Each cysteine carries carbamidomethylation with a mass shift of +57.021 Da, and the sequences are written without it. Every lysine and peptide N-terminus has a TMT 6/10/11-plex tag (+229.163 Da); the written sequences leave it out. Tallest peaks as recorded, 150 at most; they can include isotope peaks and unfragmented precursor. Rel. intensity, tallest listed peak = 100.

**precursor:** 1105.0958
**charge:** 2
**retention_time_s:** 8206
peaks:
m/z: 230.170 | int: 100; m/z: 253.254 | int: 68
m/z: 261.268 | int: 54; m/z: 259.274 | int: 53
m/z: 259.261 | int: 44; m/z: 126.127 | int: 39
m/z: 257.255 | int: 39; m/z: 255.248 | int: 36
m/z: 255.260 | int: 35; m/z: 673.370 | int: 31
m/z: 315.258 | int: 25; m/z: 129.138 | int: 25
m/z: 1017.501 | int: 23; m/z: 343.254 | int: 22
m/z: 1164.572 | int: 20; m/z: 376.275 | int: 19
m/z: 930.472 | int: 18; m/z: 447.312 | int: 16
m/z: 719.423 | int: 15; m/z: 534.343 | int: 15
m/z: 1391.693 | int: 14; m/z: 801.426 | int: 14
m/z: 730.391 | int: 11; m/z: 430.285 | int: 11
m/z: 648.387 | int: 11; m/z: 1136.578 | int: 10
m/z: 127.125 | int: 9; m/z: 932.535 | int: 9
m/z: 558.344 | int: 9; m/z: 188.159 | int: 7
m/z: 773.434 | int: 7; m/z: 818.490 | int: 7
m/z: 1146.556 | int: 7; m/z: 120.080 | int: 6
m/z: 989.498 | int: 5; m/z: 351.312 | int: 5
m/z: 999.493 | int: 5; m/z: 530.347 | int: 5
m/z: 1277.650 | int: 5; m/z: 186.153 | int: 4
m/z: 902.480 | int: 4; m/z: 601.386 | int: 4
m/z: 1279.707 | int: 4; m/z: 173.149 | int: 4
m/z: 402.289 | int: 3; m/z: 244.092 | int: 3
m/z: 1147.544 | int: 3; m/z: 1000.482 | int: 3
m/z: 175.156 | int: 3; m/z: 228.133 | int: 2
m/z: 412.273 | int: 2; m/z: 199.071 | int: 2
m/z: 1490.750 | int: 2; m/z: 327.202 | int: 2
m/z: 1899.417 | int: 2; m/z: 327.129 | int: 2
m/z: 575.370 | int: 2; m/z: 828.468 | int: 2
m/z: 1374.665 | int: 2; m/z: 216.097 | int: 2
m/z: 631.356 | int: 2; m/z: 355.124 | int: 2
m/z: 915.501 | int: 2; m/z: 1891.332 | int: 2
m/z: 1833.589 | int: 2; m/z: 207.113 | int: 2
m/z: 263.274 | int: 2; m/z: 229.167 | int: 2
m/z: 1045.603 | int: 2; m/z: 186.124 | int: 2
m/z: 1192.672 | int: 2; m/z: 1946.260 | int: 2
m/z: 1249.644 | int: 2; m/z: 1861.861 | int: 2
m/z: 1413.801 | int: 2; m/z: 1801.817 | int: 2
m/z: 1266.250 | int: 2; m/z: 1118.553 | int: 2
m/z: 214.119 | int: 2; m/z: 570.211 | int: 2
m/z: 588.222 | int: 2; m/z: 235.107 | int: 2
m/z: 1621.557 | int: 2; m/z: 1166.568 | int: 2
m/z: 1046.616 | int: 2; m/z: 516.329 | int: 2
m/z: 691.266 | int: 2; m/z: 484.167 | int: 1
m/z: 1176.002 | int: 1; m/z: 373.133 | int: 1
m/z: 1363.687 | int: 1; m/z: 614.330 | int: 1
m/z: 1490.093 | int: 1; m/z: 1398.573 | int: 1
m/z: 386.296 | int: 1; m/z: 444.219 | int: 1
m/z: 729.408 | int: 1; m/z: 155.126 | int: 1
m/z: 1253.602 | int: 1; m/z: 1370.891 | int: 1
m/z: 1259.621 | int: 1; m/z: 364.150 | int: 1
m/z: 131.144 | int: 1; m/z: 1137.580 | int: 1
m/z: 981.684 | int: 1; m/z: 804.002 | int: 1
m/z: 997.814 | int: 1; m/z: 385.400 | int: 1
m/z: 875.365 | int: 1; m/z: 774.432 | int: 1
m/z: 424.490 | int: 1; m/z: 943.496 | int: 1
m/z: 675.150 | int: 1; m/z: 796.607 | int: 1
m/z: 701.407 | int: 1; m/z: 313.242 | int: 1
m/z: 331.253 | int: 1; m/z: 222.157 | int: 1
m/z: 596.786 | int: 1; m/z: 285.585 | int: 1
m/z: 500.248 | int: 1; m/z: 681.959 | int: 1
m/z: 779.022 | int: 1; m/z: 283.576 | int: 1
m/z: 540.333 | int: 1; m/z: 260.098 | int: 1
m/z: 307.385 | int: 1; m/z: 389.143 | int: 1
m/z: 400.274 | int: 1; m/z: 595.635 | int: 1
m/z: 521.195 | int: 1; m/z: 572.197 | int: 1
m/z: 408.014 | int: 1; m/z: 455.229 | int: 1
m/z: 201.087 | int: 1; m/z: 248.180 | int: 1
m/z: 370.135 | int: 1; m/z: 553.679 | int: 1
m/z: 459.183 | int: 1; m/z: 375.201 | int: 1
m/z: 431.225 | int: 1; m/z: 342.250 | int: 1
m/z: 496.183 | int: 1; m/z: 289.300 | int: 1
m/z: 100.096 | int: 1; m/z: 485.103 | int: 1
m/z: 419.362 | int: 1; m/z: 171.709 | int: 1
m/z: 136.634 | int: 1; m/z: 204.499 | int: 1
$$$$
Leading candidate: ISQN[+0.9840]GAESFINVANSAK
Posterior probability: 0.99
Modified residues: deamidation on N4 | Formula: C90[13C]8H159N23[15N]2O32 | Monoisotopic mass: 2208.1792 Da | Share of listed intensity explained: 53% | Bond coverage: 16 of 16 | Species: Mytilus galloprovincialis | Observed mass: 2208.177 Da | Order not fixed by the main ion series: none
What each peak is: [(376.275, "y(1)"), (447.312, "y(2)"), (534.343, "y(3)"), (648.387, "y(4)"), (719.423, "y(5)"), (818.490, "y(6)"), (932.535, "y(7)"), (1279.707, "y(10)"), (343.254, "b(1)"), (430.285, "b(2)"), (558.344, "b(3)"), (673.370, "b(4)"), (730.391, "b(5)"), (801.426, "b(6)"), (930.472, "b(7)"), (1017.501, "b(8)"), (1164.572, "b(9)"), (1277.650, "b(10)"), (1391.693, "b(11)"), (516.329, "y(3)-18"), (631.356, "y(4)-17"), (701.407, "y(5)-18"), (915.501, "y(7)-17"), (412.273, "b(2)-18"), (540.333, "b(3)-18"), (999.493, "b(8)-18"), (1000.482, "b(8)-17"), (1146.556, "b(9)-18"), (1147.544, "b(9)-17"), (1374.665, "b(11)-17"), (315.258, "a(1)"), (402.289, "a(2)"), (530.347, "a(3)"), (773.434, "a(6)"), (902.480, "a(7)"), (1136.578, "a(9)"), (244.092, "int N[+0.9840]GA"), (327.202, "int INV"), (364.150, "int ESF"), (373.133, "int N[+0.9840]GAE"), (375.201, "int FIN"), (120.080, "immonium F"), (230.170, "intact tag"), (126.127, "reporter"), (127.125, "reporter"), (129.138, "reporter"), (131.144, "reporter"), (774.432, "a(6) isotope"), (1137.580, "a(9) isotope")]

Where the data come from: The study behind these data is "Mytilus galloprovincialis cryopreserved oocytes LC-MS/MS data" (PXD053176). Taxonomy: Mytilus galloprovincialis. Sample details: material: oocytes; multiplexed conditions: seawater control, DMSO 1.5 M, ethylene glycol 1.5 M, each cryoprotectant with flash freezing or monitored slow freezing; fraction: 5. Cleaved with trypsin. These spectra were measured on LTQ Orbitrap Elite.